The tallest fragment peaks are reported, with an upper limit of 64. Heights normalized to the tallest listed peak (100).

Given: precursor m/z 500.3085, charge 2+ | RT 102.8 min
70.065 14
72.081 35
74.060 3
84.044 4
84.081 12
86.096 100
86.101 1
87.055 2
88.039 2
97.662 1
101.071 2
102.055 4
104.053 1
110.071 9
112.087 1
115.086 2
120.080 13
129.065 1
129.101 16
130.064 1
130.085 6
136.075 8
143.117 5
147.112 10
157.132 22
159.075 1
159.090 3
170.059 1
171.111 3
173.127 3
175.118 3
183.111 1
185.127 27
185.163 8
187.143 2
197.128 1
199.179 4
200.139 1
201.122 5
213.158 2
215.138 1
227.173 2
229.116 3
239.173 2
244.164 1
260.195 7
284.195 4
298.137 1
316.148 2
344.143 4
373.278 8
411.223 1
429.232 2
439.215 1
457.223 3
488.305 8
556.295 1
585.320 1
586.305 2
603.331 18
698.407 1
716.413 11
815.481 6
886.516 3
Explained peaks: imm(V) (72.081), imm(K-NH3) (84.081), imm(L/I) (86.096), imm(D) (88.039), y1-H2O (129.101), y1-NH3 (130.085), int AV-CO (143.117), y1 (147.112), a2 (157.132), int AV (171.111), b2 (185.127), int VI-CO (185.163), int LL-CO (199.179), int ID-CO (201.122), int VI (213.158), int LL (227.173), int ID (229.116), y2 (260.195), b3 (284.195), int IDN[+0.9840] (344.143), y3 (373.278), int IDN[+0.9840]L (457.223), y4 (488.305), y5-H2O (585.320), y5-NH3 (586.305), y5 (603.331), y6-H2O (698.407), y6 (716.413), y7 (815.481), y8 (886.516)
Putative IDs:
1) LAVIDN[+0.9840]LLK (0.99)
Calculated mass: 998.6012 Da
Neutral mass: 998.602 Da
Residues whose order the peaks leave open: none

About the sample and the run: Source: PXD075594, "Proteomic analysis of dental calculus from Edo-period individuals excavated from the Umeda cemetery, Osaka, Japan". Conditions of this sample: organism: Homo sapiens; material: dental calculus (archaeological). Enzyme: trypsin. Instrument = Q Exactive Plus; fragmentation = HCD.